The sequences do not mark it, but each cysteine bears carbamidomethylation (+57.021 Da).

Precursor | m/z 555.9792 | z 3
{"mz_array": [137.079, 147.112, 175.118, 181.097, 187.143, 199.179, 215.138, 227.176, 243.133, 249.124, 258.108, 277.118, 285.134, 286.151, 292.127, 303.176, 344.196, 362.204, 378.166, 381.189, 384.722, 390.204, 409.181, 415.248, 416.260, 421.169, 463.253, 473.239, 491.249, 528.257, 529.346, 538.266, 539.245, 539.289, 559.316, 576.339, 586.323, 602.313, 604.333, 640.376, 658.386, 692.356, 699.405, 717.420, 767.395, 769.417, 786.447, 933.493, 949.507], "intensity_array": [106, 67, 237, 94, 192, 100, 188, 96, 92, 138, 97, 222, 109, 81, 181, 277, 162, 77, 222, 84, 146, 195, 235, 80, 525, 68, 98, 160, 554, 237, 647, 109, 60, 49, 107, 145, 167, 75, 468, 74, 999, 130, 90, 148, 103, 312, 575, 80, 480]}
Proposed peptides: {"ITFELIYQELLQR": 0.99}
Error: +1.2 ppm
Share of listed intensity explained: 83%
Cleavages seen: 11 of 12
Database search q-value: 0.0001
Protein: Inter alpha-trypsin inhibitor, heavy chain 4 (Itih4, A6X935)
Residues: 140-152
Protein's organism: Mus musculus
Order taken from the database: I1-T2
Ion assignments: 175.118 [y1], 187.143 [a2], 199.179 [int(LI-CO)], 215.138 [b2], 227.176 [int(LI)], 243.133 [int(EL)], 249.124 [int(TF)], 258.108 [int(QE)], 277.118 [int(FE)], 286.151 [y2-NH3], 292.127 [int(YQ)], 303.176 [y2], 344.196 [b3-H2O], 362.204 [b3], 378.166 [int(TFE)], 384.722 [y6-H2O²⁺], 390.204 [int(FEL)], 416.260 [y3], 421.169 [int(YQE)], 463.253 [a4], 473.239 [b4-H2O], 491.249 [b4], 529.346 [y4], 576.339 [a5], 586.323 [b5-H2O], 604.333 [b5], 640.376 [y5-H2O], 658.386 [y5], 699.405 [b6-H2O], 717.420 [b6], 769.417 [y6-NH3], 786.447 [y6], 949.507 [y7]

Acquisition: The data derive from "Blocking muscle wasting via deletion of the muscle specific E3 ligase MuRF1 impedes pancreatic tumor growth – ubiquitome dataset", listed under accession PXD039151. Organism of origin: Mus musculus. Experimental condition: material: tibialis anterior muscle (pooled); extract: diGly (K-ε-GG) ubiquitin remnant peptide enrichment. Digestion of the proteins employed trypsin. Which instrument and fragmentation? Orbitrap Fusion Lumos and HCD.